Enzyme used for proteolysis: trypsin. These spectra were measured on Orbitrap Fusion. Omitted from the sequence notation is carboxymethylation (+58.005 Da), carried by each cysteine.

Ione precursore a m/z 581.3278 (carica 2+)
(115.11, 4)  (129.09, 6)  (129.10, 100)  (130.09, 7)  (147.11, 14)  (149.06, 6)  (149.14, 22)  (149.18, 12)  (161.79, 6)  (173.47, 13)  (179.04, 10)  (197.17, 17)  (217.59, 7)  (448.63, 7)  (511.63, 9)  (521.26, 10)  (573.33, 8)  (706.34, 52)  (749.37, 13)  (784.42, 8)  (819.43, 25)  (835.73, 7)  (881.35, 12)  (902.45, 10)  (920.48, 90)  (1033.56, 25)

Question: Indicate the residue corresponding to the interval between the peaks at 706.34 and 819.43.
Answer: The interval measures 113.09 and matches leucine or isoleucine (L/I), residue mass 113.08.

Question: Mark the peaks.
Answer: y1-H2O (129.10) | y9 (920.48) | y7 (706.34) | y8 (819.43) | y10 (1033.56) | y1 (147.11) | y5 (521.26) | y1-NH3 (130.09)

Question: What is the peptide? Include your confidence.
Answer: KITIGQGSTEK (almost certain, 99%)